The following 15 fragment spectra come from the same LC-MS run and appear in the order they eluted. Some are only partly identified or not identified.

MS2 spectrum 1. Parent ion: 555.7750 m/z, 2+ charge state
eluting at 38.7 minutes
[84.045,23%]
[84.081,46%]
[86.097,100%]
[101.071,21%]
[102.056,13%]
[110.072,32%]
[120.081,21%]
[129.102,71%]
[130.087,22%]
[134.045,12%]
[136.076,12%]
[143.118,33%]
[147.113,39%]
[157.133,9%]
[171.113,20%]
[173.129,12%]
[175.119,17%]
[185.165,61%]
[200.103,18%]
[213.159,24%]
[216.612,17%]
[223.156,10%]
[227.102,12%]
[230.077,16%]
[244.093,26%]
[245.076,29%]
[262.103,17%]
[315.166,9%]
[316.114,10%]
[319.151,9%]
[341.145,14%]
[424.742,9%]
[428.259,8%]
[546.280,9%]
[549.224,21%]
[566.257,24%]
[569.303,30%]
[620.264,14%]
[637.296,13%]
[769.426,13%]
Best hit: VIPENGPAAQD - 65%
Observed mass: 1109.535 Da
Annotated peaks: 134.05 (y1+), 262.10 (y2+), 213.16 (b2+), 244.09 (y2-H2O+), 245.08 (y2-NH3+), 316.11 (y3-NH3+), 185.17 (a2+), 341.15 (internal PEN), 566.26 (internal PENGPA), 84.05 (E-H2O immonium), 86.10 (L/I immonium), 101.07 (Q immonium), 102.06 (E immonium)

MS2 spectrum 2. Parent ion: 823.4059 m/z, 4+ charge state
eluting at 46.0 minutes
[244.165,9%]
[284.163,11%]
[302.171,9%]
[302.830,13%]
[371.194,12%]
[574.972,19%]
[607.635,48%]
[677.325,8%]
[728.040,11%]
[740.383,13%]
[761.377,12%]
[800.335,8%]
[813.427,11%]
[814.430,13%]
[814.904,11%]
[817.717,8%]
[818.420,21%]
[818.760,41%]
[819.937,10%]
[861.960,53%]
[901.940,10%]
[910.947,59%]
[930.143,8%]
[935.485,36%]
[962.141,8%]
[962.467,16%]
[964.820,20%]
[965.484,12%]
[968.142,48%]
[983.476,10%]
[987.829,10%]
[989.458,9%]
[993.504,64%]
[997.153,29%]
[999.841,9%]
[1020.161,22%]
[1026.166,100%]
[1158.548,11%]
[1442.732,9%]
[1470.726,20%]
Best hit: TLSSPSNRPSGEASVPPTSAVGRMYPPRS[Phospho]PK - 85%
Mods: phosphorylation on S29
Formula: C137H225N42O48PS
Calculated monoisotopic mass: 3289.5915 Da
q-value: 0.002
Observed mass: 3289.594 Da
Annotated peaks: 244.17 (y2+), 761.38 (y6+), 910.95 (y16++), 607.64 (y16+++), 968.14 (y27+++), 997.15 (y28+++), 1026.17 (y29+++), 302.17 (b3+), 1470.73 (b15+), 962.47 (b20++), 813.43 (y15-H3PO4++), 861.96 (y16-H3PO4++), 901.94 (y16-H2O++), 284.16 (b3-H2O+), 371.19 (b4-H2O+), 677.33 (b14-H2O++), 1442.73 (a15+)

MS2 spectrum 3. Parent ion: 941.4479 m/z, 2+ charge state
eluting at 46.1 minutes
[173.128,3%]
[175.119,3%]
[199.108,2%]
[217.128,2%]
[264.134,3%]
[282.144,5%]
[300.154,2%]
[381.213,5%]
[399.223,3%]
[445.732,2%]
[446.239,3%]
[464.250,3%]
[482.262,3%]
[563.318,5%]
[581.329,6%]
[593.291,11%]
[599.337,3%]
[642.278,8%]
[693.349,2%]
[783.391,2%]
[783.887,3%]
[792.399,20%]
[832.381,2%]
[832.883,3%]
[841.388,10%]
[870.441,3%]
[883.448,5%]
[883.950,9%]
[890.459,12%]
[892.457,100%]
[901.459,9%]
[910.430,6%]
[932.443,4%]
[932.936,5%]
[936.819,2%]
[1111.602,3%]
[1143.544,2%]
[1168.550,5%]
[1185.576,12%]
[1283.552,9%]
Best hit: SLPTTVPES[Phospho]PNYRNAR - 85%
Mods: phosphorylation on S9
Formula: C77H125N24O29P
Calculated monoisotopic mass: 1880.8782 Da
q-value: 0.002
Observed mass: 1880.881 Da
Annotated peaks: 175.12 (y1+), 890.46 (y7+), 1283.55 (y10+), 642.28 (y10++), 841.39 (y14++), 399.22 (b4+), 599.34 (b6+), 1185.58 (y10-H3PO4+), 593.29 (y10-H3PO4++), 693.35 (y12-H3PO4++), 792.40 (y14-H3PO4++), 832.38 (y14-H2O++), 381.21 (b4-H2O+), 482.26 (b5-H2O+), 581.33 (b6-H2O+), 173.13 (a2+), 892.46 (precursor-H3PO4++), 932.44 (precursor-H2O++), 932.94 (precursor-NH3++), 199.11 (internal PT), 282.14 (internal PTT-H2O), 300.15 (internal PTT), 832.88 (y14-H2O++ iso1)

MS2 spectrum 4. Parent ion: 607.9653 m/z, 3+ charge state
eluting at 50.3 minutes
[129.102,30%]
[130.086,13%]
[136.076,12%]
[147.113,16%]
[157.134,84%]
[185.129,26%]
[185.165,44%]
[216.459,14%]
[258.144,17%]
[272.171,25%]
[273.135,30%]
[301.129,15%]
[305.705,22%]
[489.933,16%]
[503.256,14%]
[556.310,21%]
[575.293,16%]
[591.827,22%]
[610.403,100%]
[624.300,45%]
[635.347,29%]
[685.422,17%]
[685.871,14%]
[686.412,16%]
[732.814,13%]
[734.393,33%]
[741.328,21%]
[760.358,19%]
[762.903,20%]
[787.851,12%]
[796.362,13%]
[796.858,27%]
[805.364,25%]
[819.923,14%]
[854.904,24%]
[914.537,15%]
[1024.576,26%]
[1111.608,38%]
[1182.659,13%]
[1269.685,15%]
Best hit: IVQLLGQNEVDYHQK with a calcium ion in place of two protons (+37.947 Da) (unlocalised) - 40%
Observed mass: 1820.874 Da
Annotated peaks: 147.11 (y1+), 575.29 (y4+), 741.33 (y12++), 805.36 (y13++), 854.90 (y14++), 129.10 (y1-H2O+), 130.09 (y1-NH3+), 258.14 (y2-NH3+), 732.81 (y12-NH3++), 796.36 (y13-H2O++), 796.86 (y13-NH3++), 185.17 (a2+), 136.08 (Y immonium)

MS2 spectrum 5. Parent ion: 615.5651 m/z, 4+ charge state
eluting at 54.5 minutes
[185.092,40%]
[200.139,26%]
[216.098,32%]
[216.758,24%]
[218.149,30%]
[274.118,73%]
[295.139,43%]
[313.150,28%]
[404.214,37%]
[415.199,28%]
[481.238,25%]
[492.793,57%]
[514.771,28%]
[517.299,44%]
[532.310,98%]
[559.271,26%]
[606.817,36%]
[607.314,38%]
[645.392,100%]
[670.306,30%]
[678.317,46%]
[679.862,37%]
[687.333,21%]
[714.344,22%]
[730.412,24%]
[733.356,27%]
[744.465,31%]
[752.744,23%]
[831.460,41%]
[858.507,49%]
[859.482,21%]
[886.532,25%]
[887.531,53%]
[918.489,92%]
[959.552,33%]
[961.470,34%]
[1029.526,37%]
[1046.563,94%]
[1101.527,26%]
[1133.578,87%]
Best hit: N[Ammonia-loss]GFIQSLKDDPSQSTNVLGEAKK - 30%; or NGFIQ[Ammonia-loss]SLKDDPSQSTNVLGEAKK - 5%
The site of the modification is ambiguous.
Observed mass: 2458.231 Da
Annotated peaks (first sequence): 532.31 (y5+), 645.39 (y6+), 744.47 (y7+), 858.51 (y8+), 959.55 (y9+), 679.86 (y13++), 415.20 (b4+), 1101.53 (b10+), 274.12 (a3+), 295.14 (internal PSQ-H2O), 313.15 (internal PSQ)

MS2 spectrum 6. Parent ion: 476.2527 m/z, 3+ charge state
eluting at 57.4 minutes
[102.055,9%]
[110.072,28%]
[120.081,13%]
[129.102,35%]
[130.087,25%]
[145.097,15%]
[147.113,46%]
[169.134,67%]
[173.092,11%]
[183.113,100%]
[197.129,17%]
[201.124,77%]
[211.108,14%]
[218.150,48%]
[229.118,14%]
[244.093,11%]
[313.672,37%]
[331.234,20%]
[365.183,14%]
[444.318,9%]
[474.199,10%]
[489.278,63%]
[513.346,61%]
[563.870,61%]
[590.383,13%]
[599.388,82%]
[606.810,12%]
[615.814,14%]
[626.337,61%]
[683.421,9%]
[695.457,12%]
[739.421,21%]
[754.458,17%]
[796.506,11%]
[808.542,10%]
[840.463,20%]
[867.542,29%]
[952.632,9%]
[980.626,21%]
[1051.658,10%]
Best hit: PVENFTIHGGLSR - 90%
Mods: none
Formula: C63H99N19O19
Calculated monoisotopic mass: 1425.7365 Da
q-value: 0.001
Observed mass: 1425.736 Da
Annotated peaks: 489.28 (y5+), 626.34 (y6+), 313.67 (y6++), 739.42 (y7+), 840.46 (y8+), 615.81 (y11++), 197.13 (b2+), 606.81 (y11-H2O++), 169.13 (a2+), 102.06 (E immonium), 110.07 (H immonium), 120.08 (F immonium)

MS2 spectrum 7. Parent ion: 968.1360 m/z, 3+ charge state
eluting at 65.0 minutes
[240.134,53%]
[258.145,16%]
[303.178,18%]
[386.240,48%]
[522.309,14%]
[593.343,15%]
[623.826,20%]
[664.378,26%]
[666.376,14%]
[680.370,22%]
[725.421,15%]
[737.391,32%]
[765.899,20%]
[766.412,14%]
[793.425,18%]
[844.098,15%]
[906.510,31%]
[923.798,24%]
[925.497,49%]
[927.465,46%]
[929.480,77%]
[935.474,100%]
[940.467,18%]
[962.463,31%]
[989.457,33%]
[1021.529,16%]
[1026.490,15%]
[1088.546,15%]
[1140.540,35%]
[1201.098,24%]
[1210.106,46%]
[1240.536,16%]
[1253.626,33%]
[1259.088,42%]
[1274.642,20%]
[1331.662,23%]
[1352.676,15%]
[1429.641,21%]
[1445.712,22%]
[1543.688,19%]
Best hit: KEKPELAEPSHLNGPSS[Phospho]DLEAAFLSR - 75%; or KEKPELAEPSHLNGPS[Phospho]SDLEAAFLSR - 20%
The site of the modification is ambiguous.
Observed mass: 2901.386 Da
Annotated peaks (first sequence): 522.31 (y4+), 593.34 (y5+), 664.38 (y6+), 793.43 (y7+), 906.51 (y8+), 1021.53 (y9+), 1429.64 (y13+), 1543.69 (y14+), 989.46 (y18++), 1259.09 (y23++), 258.15 (b2+), 386.24 (b3+), 725.42 (b6+), 925.50 (b8+), 623.83 (b11++), 680.37 (b12++), 737.39 (b13++), 765.90 (b14++), 1274.64 (y12-H3PO4+), 1331.66 (y13-H3PO4+), 1445.71 (y14-H3PO4+), 940.47 (y18-H3PO4++), 1210.11 (y23-H3PO4++), 240.13 (b2-H2O+), 935.47 (precursor-H3PO4+++), 962.46 (precursor-NH3+++)

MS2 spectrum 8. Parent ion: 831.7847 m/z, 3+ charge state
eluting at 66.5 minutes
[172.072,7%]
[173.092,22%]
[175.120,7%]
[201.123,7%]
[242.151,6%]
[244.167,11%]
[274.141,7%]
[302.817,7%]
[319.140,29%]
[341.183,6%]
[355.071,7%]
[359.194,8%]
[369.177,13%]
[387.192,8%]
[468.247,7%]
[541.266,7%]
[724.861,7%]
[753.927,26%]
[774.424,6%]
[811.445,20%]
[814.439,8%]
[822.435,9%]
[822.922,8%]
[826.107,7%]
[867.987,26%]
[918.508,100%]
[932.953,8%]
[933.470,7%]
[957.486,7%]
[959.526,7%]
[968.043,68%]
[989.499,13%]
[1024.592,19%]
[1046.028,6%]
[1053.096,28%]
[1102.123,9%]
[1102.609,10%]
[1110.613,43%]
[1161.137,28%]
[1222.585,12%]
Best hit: TATN[Deamidated]GLVTLDNTNLQIHRELLR - 90%
Mods: deamidation on N4
Formula: C106H181N33O36
Calculated monoisotopic mass: 2492.3347 Da
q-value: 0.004
Observed mass: 2492.332 Da
Annotated peaks: 175.12 (y1+), 753.93 (y12++), 811.45 (y13++), 867.99 (y14++), 918.51 (y15++), 968.04 (y16++), 1024.59 (y17++), 1053.10 (y18++), 1110.61 (y19++), 1161.14 (y20++), 774.42 (y20+++), 173.09 (b2+), 274.14 (b3+), 959.53 (y16-NH3++), 541.27 (b6-H2O+), 826.11 (precursor-NH3+++), 201.12 (internal VT), 242.15 (internal LQ)

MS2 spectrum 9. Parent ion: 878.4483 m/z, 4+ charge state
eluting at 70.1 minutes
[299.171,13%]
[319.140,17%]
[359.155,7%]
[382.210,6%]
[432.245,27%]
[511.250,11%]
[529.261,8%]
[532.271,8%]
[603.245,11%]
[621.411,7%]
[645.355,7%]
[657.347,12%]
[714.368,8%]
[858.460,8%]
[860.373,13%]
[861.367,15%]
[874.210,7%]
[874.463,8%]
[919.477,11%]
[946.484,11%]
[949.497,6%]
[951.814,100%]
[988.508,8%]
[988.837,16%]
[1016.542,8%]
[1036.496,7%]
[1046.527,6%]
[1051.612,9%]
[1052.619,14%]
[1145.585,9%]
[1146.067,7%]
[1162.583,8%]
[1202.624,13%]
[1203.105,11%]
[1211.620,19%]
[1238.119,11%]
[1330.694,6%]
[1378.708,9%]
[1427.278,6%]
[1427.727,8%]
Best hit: AVQTEQPPALANGFQSVHEALRSEPSSFVPTSK with an M+1 precursor - 90%
Mods: none
Formula: C154H241N43O51
Calculated monoisotopic mass: 3508.7587 Da
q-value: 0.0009
Observed mass: 3509.764 Da (M+1 peak)
Annotated peaks: 432.25 (y4+), 949.50 (y9+), 1145.59 (y21++), 1238.12 (y23++), 1378.71 (y26++), 919.48 (y26+++), 951.81 (y27+++), 299.17 (b3+), 529.26 (b5+), 382.21 (b4-H2O+), 511.25 (b5-H2O+), 1202.62 (b12-H2O+), 319.14 (internal NGF), 359.16 (internal QTE)

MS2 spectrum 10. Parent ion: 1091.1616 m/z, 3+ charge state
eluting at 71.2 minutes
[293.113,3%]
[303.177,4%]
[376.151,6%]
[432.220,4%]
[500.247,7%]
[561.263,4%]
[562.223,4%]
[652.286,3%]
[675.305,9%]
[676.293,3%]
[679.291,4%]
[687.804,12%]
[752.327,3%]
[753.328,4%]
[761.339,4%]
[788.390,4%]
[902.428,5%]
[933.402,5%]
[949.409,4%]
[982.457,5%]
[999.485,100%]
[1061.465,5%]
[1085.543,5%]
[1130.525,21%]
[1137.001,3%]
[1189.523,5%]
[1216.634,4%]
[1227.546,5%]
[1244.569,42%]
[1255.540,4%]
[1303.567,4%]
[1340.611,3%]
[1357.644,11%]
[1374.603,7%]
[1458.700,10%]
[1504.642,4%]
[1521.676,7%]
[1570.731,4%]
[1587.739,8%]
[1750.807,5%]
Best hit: ADNNFNKEQQNAFYETLNMPNLNEEQR - 75%
Observed mass: 3270.463 Da
Annotated peaks: 303.18 (y2+), 432.22 (y3+), 561.26 (y4+), 675.31 (y5+), 788.39 (y6+), 902.43 (y7+), 999.49 (y8+), 500.25 (y8++), 1130.53 (y9+), 1244.57 (y10+), 1357.64 (y11+), 1458.70 (y12+), 1587.74 (y13+), 1750.81 (y14+), 562.22 (b5+), 933.40 (b8+), 1061.47 (b9+), 1189.52 (b10+), 1303.57 (b11+), 652.29 (b11++), 1374.60 (b12+), 687.80 (b12++), 1521.68 (b13+), 761.34 (b13++), 1137.00 (b19++), 982.46 (y8-NH3+), 1227.55 (y10-NH3+), 679.29 (b12-NH3++), 1504.64 (b13-NH3+), 752.33 (b13-H2O++), 949.41 (b16-NH3++), 293.11 (internal YE)

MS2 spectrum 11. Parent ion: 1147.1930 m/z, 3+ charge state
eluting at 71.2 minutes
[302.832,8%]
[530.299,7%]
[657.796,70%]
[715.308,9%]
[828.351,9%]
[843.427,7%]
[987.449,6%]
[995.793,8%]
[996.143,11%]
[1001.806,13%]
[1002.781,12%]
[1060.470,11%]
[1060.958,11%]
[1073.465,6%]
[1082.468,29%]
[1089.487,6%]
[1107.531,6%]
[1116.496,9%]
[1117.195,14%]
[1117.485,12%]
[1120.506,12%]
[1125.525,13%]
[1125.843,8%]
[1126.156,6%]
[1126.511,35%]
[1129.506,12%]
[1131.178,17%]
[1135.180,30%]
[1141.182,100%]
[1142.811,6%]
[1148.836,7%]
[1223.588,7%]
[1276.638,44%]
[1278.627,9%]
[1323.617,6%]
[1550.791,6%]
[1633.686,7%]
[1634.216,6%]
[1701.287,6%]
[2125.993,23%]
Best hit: SSFDQMVSGTSFQRLIPEDGPAAHSPEQVQR + a calcium ion in place of two protons (+37.947 Da) (site open) - 40%
Observed mass: 3438.557 Da
Annotated peaks: 530.30 (y4+), 843.43 (y7+), 1276.64 (y12+), 715.31 (y13++), 828.35 (y15++), 1082.47 (b19++), 1073.47 (b19-H2O++), 1141.18 (precursor-H2O+++)

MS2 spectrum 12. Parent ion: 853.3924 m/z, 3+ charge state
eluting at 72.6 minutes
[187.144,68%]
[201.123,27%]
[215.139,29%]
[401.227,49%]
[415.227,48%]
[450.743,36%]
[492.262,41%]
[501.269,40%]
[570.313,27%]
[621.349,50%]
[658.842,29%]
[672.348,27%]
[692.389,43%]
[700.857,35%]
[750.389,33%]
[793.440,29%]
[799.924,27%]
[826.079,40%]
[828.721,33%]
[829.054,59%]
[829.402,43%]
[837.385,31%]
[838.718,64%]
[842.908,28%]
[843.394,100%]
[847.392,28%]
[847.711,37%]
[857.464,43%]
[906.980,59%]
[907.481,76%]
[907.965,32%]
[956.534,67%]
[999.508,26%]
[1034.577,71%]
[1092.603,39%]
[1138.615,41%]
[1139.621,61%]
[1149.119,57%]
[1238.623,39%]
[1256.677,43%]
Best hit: TIIDMSSANGVDYVIMGMPHRGR and a calcium ion in place of two protons (+37.947 Da), position not fixed by the fragments - 40%
Observed mass: 2557.155 Da
Annotated peaks: 658.84 (y11++), 215.14 (b2+), 842.91 (y15-NH3++), 187.14 (a2+), 847.39 (precursor-H2O+++), 847.71 (precursor-NH3+++)

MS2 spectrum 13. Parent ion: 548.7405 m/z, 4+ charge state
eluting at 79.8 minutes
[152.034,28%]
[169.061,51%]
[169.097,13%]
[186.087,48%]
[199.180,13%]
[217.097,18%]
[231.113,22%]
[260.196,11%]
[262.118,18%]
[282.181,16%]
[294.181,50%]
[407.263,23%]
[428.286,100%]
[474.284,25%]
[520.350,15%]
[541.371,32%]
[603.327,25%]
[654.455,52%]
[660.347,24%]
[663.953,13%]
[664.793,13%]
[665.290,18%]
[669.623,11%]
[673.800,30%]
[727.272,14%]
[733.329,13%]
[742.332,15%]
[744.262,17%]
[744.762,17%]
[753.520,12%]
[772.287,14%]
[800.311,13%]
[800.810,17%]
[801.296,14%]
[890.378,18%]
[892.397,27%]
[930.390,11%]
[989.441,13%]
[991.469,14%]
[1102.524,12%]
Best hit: GQFNFDHPDAFDNELIFK with a calcium ion in place of two protons (+37.947 Da); the site is not settled - 40%
Observed mass: 2190.933 Da
Annotated peaks: 294.18 (y2+), 407.26 (y3+), 520.35 (y4+), 673.80 (y11++), 742.33 (y12++), 930.39 (y15++), 669.62 (y16+++), 186.09 (b2+), 664.79 (y11-H2O++), 665.29 (y11-NH3++), 733.33 (y12-H2O++), 169.06 (b2-NH3+)

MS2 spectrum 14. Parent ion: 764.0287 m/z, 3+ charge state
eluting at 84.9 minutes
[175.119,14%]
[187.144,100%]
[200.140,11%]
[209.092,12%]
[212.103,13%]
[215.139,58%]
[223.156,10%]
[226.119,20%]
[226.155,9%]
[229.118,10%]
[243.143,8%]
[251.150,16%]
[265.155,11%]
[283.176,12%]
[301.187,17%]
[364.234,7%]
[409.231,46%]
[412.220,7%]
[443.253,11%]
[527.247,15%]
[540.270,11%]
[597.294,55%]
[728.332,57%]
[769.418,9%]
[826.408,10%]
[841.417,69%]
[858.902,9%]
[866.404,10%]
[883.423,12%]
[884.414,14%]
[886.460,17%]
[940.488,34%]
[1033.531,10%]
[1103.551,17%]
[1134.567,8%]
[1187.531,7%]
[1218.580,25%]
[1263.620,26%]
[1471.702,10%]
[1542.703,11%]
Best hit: TIIDMSSAN[Ammonia-loss]GVDYVIMGMPHR - 70%
Observed mass: 2289.064 Da
Annotated peaks: 175.12 (y1+), 409.23 (y3+), 540.27 (y4+), 597.29 (y5+), 728.33 (y6+), 841.42 (y7+), 940.49 (y8+), 1103.55 (y9+), 1218.58 (y10+), 1471.70 (y13+), 1542.70 (y14+), 858.90 (y16++), 215.14 (b2+), 443.25 (b4+), 1187.53 (b12+), 187.14 (a2+), 229.12 (internal ID)

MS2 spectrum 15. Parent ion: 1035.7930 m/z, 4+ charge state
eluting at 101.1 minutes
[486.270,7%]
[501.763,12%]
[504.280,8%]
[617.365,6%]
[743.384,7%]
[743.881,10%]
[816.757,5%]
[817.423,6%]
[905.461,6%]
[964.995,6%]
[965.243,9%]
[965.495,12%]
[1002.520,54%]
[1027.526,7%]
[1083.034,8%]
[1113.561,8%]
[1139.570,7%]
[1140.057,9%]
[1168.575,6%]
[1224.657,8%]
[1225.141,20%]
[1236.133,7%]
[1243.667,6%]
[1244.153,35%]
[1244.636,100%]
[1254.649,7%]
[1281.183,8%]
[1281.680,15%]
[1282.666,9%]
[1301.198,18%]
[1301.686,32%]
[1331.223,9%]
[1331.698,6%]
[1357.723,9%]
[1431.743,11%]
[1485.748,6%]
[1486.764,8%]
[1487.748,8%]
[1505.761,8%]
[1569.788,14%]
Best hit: FDHLEEHLEKFVEN[Deamidated]IRQLGIIVSDFQPSSQAGLSQK - 45%; or FDHLEEHLEKFVENIRQLGIIVSDFQPSSQAGLSQK with an M+1 precursor - 35%; or FDHLEEHLEKFVENIRQ[Deamidated]LGIIVSDFQPSSQAGLSQK - 10%
Either deamidation, or the instrument picked a heavier isotope.
Observed mass: 4139.143 Da
Annotated peaks (first sequence): 905.46 (y9+), 1002.52 (y10+), 501.76 (y10++), 1244.15 (y23++), 1431.74 (y26++), 1331.70 (y35+++), 1140.06 (b18++), 1168.58 (b19++), 1225.14 (b20++), 1281.68 (b21++), 1331.22 (b22++), 1505.76 (b25++), 1569.79 (b26++), 1113.56 (y11-NH3+), 1486.76 (y27-H2O++), 504.28 (internal EKFV)

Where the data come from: The sample was obtained from Mus musculus. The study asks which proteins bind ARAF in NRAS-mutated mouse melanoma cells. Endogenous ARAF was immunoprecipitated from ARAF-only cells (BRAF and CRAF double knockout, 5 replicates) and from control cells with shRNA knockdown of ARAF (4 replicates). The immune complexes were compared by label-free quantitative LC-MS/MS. Sample details: strain: NRAS-mutated mouse melanoma cells; material: cultured melanoma cells; medium: HAM F-12 with 10% fetal bovine serum; extract: anti-ARAF immunoprecipitation, on-bead tryptic digest. The protein sample was treated with trypsin for digestion. Recorded with HCD fragmentation (instrument: Q Exactive HF-X).